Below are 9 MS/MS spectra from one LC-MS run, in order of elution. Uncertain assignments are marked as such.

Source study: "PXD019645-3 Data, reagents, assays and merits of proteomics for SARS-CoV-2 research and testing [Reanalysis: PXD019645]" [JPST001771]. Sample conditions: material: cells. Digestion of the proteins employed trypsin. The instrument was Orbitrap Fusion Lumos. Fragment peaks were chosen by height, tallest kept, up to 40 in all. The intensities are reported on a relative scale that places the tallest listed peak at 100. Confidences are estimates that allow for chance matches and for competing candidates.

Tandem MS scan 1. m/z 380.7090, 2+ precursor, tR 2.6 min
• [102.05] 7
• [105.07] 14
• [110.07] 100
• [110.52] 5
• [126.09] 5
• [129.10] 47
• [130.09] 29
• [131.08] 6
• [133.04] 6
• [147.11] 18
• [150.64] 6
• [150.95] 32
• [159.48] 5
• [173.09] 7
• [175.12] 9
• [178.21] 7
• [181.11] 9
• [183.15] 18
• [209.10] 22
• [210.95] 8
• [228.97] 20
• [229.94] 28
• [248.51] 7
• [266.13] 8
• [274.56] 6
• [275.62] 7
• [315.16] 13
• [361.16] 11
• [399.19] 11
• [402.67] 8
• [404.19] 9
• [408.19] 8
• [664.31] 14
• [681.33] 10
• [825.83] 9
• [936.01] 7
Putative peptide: not identified

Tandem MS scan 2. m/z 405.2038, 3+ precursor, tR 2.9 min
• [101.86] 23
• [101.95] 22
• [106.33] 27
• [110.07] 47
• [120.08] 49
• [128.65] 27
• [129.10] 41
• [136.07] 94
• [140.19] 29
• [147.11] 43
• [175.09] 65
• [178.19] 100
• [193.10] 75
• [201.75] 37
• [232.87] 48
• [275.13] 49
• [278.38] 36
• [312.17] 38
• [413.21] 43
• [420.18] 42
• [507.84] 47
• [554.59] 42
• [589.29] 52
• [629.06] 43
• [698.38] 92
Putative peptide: not identified

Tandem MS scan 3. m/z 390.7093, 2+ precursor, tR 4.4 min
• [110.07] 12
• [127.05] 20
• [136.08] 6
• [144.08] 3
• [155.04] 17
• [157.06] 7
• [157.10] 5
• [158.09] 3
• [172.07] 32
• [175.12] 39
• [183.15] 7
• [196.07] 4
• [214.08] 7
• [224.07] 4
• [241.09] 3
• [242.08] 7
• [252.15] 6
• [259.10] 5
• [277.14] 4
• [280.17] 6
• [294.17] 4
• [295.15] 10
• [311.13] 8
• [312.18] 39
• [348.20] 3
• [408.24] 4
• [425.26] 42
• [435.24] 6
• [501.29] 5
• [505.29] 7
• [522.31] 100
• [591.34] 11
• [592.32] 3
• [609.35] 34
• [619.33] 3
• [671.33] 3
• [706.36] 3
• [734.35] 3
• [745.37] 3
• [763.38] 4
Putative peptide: unidentified

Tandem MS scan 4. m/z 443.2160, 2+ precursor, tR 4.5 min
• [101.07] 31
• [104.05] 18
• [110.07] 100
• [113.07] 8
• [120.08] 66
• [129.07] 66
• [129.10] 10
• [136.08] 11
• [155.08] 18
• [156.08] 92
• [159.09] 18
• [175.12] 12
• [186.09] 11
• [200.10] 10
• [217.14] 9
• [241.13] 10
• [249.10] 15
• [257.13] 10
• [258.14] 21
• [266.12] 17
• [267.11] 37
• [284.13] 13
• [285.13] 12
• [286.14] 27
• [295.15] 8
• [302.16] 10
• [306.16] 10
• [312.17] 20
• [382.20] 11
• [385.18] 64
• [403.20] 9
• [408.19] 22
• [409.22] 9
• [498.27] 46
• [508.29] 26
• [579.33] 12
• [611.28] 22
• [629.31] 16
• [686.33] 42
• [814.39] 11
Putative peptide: unassigned

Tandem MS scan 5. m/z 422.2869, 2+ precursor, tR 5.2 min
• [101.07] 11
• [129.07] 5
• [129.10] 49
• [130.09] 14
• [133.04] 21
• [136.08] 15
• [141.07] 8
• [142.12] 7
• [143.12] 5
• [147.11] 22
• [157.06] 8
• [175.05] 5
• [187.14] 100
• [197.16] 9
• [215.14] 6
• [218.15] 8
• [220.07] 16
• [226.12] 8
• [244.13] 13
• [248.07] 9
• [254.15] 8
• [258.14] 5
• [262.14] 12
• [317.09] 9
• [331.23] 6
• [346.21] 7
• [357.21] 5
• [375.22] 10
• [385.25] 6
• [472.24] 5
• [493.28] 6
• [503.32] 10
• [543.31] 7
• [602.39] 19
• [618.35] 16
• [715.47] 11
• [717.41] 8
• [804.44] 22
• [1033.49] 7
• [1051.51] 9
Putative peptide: KLDKVLK [50%]; KVIKEVK [25%]
More than one sequence is compatible with the scan.
What each peak is under the best match:
| m/z | ion |
|---|---|
| 129.10 | y1-H2O |
| 130.09 | y1-NH3 |
| 147.11 | y1 |
| 357.21 | b3 |
| 602.39 | y5 |
| 715.47 | y6 |

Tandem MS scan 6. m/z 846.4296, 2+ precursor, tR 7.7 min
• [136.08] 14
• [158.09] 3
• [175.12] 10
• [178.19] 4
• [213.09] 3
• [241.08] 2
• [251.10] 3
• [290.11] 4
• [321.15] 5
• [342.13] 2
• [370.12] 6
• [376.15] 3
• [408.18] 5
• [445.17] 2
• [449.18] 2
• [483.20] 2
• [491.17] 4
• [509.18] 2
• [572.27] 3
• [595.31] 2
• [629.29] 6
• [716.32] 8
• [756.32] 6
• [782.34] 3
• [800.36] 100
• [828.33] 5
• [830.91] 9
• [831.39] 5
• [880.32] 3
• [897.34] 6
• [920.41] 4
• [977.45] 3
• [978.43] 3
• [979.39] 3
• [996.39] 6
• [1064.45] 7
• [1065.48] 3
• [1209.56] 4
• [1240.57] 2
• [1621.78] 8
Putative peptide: none found

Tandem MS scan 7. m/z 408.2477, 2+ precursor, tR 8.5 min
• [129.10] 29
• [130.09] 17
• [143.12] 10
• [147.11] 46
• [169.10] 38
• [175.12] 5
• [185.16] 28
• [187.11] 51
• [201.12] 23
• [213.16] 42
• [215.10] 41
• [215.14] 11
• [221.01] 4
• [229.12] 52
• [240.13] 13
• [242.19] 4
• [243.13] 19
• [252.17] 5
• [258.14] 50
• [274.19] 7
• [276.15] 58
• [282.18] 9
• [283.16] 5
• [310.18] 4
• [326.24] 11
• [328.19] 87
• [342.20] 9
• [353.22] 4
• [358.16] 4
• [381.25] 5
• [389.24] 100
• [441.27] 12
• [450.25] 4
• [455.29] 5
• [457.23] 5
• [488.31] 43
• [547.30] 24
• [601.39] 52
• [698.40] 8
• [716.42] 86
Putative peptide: VDLVLEK [95%]
Precursor error: +1.0 ppm; Matched intensity: 86%; Residues whose order the peaks leave open: none
What each peak is:
| m/z | ion |
|---|---|
| 129.10 | y1-H2O |
| 130.09 | y1-NH3 |
| 147.11 | y1 |
| 185.16 | internal LV-CO |
| 187.11 | a2 |
| 201.12 | internal DL-CO |
| 213.16 | internal LV |
| 215.10 | b2 |
| 215.14 | internal LE-CO |
| 229.12 | internal DL |
| 243.13 | internal LE |
| 258.14 | y2-H2O |
| 276.15 | y2 |
| 310.18 | b3-H2O |
| 326.24 | internal LVL |
| 328.19 | b3 |
| 342.20 | internal VLE |
| 389.24 | y3 |
| 441.27 | internal DLVL |
| 455.29 | internal LVLE |
| 488.31 | y4 |
| 601.39 | y5 |
| 698.40 | y6-H2O |
| 716.42 | y6 |

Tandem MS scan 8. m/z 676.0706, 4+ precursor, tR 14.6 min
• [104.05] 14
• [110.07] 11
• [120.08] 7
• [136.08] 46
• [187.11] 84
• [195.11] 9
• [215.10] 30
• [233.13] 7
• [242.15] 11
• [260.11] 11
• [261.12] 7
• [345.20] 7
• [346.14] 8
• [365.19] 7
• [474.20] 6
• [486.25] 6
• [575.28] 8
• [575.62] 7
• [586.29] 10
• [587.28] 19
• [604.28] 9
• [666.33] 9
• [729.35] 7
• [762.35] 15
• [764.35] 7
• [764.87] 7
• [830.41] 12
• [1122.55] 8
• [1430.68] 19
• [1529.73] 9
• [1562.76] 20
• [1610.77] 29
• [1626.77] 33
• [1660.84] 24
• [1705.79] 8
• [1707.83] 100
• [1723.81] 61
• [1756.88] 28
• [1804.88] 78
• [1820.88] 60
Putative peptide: DVMAGLM[Oxidation]YPPPLYDAHELWHAMK [65%]; DVMAGLMYPPPLYDAHELWHAM[Oxidation]K [25%]
Too few site-determining ions to place the modification firmly.
What each peak is under the best match:
| m/z | ion |
|---|---|
| 104.05 | imm. M |
| 110.07 | imm. H |
| 136.08 | imm. Y |
| 187.11 | a2 |
| 195.11 | internal PP |
| 215.10 | b2 |
| 242.15 | internal AGL |
| 260.11 | internal MAG |
| 261.12 | y2-NH3 |
| 346.14 | b3 |
| 474.20 | b5 |
| 486.25 | y4 |
| 587.28 | b6 |
| 1122.55 | y9 |
| 1610.77 | y13 |
| 1707.83 | y14 |
| 1723.81 | b16-CH4SO |
| 1804.88 | y15 |

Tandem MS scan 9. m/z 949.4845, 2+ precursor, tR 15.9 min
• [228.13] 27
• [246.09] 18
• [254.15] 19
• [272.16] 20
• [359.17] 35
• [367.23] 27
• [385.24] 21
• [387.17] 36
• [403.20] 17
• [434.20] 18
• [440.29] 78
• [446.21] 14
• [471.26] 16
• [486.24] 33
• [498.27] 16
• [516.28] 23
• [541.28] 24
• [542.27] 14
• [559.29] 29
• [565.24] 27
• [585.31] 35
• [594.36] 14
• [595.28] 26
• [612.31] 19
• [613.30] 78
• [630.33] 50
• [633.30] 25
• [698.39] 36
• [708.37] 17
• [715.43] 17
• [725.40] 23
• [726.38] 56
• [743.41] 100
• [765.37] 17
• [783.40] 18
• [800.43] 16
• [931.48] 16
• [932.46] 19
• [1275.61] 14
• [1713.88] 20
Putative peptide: not identified